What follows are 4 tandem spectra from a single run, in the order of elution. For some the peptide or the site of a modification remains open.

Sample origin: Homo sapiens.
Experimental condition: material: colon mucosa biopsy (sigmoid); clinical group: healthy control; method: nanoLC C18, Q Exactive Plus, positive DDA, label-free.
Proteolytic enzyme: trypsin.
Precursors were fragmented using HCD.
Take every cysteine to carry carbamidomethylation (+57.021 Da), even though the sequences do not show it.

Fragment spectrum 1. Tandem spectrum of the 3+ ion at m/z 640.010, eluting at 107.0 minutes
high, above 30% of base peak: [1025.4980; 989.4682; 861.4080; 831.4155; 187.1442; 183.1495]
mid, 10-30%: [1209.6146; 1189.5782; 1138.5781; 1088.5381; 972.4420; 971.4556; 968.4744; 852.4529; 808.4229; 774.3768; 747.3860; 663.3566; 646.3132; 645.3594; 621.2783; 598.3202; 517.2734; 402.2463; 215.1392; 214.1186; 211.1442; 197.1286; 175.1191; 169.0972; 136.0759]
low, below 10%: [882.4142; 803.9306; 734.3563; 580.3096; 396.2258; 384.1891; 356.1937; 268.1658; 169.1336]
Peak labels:
175.1191  y1 +R
621.2783  y6
734.3563  y7 +L
831.4155  y8 +P
968.4744  y9 +H
1025.4980  y10 +G
1138.5781  y11 +L
1209.6146  y12 +A
747.3860  y16^2+
803.9306  y17^2+ +L
852.4529  y18^2+ +P
214.1186  b2 +VN
268.1658  internal PLG
396.2258  internal PLGGA
Putative IDs:
1. VNPLGGAVALGHPLGCTGAR isolated at M+1, probability 90%
Modifications: only the fixed ones
Calculated mass: 1916.0050 Da
Cleavages seen: 11 of 19
Observed mass: 1917.008 Da (M+1 peak)

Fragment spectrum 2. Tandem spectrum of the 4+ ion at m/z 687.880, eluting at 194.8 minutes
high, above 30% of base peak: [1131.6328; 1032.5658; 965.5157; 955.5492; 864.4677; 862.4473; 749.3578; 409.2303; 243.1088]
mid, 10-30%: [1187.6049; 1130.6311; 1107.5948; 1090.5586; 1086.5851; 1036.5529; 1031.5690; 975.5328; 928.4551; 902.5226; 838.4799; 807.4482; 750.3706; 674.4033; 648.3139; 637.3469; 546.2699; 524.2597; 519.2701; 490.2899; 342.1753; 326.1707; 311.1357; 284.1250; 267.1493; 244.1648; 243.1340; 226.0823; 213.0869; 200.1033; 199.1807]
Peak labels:
409.2303  y3 +PHR
524.2597  y4 +D
637.3469  y5 +I
807.4482  y7 +GI
864.4677  y8 +G
965.5157  y9 +T
1036.5529  y10 +A
1107.5948  y11 +A
955.5492  b9
1086.5851  b10 +M
1090.5586  y11-NH3
326.1707  internal IDP
342.1753  internal AQAA
Putative IDs:
1. KLISPESTVMLLEAQAATGGIIDPHR isolated at M+1, probability 90%
Modifications: none
Calculated mass: 2746.4688 Da
Cleavages seen: 10 of 25
Observed mass: 2747.491 Da (M+1 peak)

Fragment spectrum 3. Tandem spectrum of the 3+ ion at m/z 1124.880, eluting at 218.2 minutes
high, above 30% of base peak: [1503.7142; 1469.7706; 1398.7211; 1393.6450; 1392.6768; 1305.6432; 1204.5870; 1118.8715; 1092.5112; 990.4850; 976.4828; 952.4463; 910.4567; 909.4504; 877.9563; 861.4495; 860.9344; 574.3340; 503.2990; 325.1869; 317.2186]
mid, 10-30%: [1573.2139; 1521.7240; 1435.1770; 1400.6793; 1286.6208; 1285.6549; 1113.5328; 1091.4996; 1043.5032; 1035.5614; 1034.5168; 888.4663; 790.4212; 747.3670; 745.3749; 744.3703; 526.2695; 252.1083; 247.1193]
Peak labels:
317.2186  y3 +GIK
503.2990  y4 +W
574.3340  y5 +A
790.4212  y7 +TD
861.4495  y8 +A
976.4828  y9 +D
1091.4996  y10 +D
1204.5870  y11 +L
1305.6432  y12 +T
1392.6768  y13 +S
1285.6549  b11
1398.7211  b12 +I
1469.7706  b13 +A
860.9344  b15^2+ +HN
990.4850  b17^2+ +MQ
1435.1770  b26^2+
1503.7142  y14-NH3
1118.8715  precursor-NH3^3+
252.1083  internal HN
1092.5112  y10 M+1
Putative IDs:
1. NLSQILSDREEIAHNMQSTLDDATDAWGIK isolated at M+1, probability 90%
Modifications: none
Calculated mass: 3370.6099 Da
Cleavages seen: 14 of 29
Observed mass: 3371.618 Da (M+1 peak)

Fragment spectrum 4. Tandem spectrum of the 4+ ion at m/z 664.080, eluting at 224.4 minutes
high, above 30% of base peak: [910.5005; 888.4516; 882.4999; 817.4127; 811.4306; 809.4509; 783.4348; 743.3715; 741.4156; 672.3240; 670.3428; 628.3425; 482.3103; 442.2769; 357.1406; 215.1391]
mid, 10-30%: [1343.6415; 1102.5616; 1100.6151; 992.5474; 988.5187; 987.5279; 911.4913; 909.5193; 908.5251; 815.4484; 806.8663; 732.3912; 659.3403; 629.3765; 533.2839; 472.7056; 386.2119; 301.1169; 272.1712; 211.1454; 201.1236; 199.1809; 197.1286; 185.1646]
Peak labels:
272.1712  y2 +PR
386.2119  y3 +N
533.2839  y4 +F
670.3428  y5 +H
817.4127  y6 +F
888.4516  y7 +A
987.5279  y8 +V
1102.5616  y9 +D
1343.6415  y12 +PGS
672.3240  y12^2+
811.4306  b6
910.5005  b7 +V
992.5474  b8-NH3
783.4348  a6
882.4999  a7
357.1406  internal DPGS
Putative IDs:
1. RFFVNFVVGQ[Deamidated]DPGSDVAFHFNPR, probability 70%
2. RFFVNFVVGQDPGSDVAFHFNPR isolated at M+1, probability 30%
Deamidation and a 13C precursor both add about 1 Da.
Observed mass: 2652.291 Da